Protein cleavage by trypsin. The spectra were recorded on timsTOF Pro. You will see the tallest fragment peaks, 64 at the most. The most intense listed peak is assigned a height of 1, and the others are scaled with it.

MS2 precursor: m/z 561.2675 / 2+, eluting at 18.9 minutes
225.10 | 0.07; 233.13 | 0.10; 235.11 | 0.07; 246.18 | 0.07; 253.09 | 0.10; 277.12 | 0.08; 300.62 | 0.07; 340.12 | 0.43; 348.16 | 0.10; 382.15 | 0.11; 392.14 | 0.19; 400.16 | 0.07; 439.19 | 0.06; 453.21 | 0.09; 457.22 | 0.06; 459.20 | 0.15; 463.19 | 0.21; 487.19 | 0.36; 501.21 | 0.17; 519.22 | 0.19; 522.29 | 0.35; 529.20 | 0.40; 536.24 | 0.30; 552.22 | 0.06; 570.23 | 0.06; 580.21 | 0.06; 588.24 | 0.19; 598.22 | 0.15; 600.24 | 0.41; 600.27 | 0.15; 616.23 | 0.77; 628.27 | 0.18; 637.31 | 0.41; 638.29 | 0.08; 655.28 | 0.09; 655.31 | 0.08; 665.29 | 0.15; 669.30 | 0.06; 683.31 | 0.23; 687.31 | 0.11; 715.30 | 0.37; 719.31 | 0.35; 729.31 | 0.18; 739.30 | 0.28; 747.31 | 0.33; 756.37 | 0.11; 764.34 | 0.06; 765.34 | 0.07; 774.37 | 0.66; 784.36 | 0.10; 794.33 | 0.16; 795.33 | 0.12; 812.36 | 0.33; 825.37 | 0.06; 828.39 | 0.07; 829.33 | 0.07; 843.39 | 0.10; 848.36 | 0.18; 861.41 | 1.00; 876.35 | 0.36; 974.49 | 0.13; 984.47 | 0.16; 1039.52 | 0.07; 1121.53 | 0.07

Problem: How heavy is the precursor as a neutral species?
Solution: 1120.520 Da. Working: subtract the proton mass 1.00728 from the m/z, then multiply by 2.

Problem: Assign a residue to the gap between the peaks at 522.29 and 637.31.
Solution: The separation is 115.02, consistent with aspartate (D) at residue mass 115.03.

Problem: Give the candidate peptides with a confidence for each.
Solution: M[+15.9949]ISHDFEVK (firm, 99%)

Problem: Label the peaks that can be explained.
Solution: 246.18 y2; 522.29 y4; 637.31 y5; 774.37 y6; 861.41 y7; 974.49 y8; 348.16 b3; 600.24 b5; 300.62 b5²⁺; 747.31 b6; 876.35 b7; 756.37 y6-H2O; 843.39 y7-H2O; 536.24 b5-CH4SO; 683.31 b6-CH4SO; 812.36 b7-CH4SO; 233.13 a2; 719.31 a6; 848.36 a7; 340.12 int. SHD; 392.14 int. DFE; 400.16 int. HDF; 453.21 int. ISHD; 487.19 int. SHDF; 529.20 int. HDFE